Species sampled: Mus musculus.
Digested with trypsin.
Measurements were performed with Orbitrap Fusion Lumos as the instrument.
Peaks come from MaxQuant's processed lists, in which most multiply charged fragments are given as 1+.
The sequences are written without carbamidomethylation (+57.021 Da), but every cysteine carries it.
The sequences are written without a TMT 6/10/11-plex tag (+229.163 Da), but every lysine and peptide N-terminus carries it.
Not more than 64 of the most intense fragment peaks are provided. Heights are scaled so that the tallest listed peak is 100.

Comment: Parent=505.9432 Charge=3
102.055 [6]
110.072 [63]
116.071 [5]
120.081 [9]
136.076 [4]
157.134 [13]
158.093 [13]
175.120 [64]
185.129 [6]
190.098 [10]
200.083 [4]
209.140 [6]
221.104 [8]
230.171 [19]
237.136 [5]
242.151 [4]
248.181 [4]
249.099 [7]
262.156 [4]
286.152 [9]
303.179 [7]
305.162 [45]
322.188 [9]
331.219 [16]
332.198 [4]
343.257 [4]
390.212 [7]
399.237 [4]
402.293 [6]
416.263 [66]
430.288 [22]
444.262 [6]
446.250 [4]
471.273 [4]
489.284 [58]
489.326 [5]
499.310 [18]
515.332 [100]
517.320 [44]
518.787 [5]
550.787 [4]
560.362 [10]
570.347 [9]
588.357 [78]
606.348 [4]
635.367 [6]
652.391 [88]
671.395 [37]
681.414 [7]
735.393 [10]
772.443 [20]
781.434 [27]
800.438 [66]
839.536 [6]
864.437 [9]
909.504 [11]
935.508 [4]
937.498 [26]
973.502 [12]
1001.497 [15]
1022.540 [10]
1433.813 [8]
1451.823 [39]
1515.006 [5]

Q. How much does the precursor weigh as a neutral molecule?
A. It comes to 1514.808 Da, via (m/z − 1.00728) × 3.

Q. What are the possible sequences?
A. TVSAM[Oxidation]Q[Deamidated]HVLQR (0.99)

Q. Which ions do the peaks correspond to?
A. {"175.120": "y1", "303.179": "y2", "416.263": "y3", "515.332": "y4", "652.391": "y5", "781.434": "y6", "331.219": "b1", "430.288": "b2", "517.320": "b3", "588.357": "b4", "735.393": "b5", "864.437": "b6", "1001.497": "b7", "550.787": "b8^2+", "158.093": "y1-NH3", "286.152": "y2-NH3", "399.237": "y3-NH3", "635.367": "y5-NH3", "935.508": "y8-CH4SO", "1022.540": "y9-CH4SO", "499.310": "b3-H2O", "570.347": "b4-H2O", "671.395": "b5-CH4SO", "800.438": "b6-CH4SO", "937.498": "b7-CH4SO", "402.293": "a2", "489.326": "a3", "560.362": "a4", "973.502": "a7", "209.140": "internal HV-CO", "237.136": "internal HV", "242.151": "internal LQ", "110.072": "immonium H", "230.171": "intact tag"}